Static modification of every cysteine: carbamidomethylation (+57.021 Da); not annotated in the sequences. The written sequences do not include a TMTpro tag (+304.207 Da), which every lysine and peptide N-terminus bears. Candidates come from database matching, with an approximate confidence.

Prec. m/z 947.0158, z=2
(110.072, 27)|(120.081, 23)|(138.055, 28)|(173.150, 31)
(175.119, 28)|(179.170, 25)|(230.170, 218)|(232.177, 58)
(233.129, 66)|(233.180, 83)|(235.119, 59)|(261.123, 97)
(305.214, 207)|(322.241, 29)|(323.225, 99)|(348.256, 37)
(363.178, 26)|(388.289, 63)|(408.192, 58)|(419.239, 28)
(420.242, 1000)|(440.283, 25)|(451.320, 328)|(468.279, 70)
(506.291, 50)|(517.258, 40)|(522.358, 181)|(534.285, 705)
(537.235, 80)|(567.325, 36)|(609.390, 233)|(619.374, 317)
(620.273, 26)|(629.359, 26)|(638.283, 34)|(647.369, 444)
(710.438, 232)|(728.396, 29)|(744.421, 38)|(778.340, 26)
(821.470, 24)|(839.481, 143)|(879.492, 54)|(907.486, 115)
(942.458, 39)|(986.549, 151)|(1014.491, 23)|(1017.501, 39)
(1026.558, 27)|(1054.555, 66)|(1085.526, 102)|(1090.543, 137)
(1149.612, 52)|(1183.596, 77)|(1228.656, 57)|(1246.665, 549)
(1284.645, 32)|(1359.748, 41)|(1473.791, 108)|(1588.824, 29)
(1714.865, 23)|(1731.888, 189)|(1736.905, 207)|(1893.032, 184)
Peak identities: 451.32 is y1, 522.36 is y2, 609.39 is y3, 710.44 is y4, 839.48 is y5, 986.55 is y6, 1149.61 is y7, 1246.67 is y8, 1359.75 is y9, 1473.79 is y10, 420.24 is b1, 534.29 is b2, 647.37 is b3, 744.42 is b4, 907.49 is b5, 1054.56 is b6, 1183.60 is b7, 1284.65 is b8, 821.47 is y5-18, 1228.66 is y8-18, 728.40 is y10-18(2+), 517.26 is b2-17, 629.36 is b3-18, 506.29 is a2, 619.37 is a3, 879.49 is a5, 1026.56 is a6, 1893.03 is precursor, 233.13 is internal PY-28, 261.12 is internal PY, 408.19 is internal PYF, 537.24 is internal PYFE, 638.28 is internal PYFET, 120.08 is imm. F, 305.21 is tag ion
Sequences that fit:
  N[Deamidated]NIPYFETSAK (confidence 99%)
Modifications: deamidation on N1
Precursor mass error: -0.3 ppm
Cleavages seen: 10 of 10
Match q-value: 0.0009
Protein: Ras-related protein Rab-7a (RAB7A, P51149)
Protein positions: 147-157
Taxon: Homo sapiens
Residues whose order the peaks leave open: none

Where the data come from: The material is from Homo sapiens. Proteins were digested with trypsin. Instrument | Q Exactive HF-X. Where isotope peaks gave a fragment's charge, it was converted to its singly charged m/z.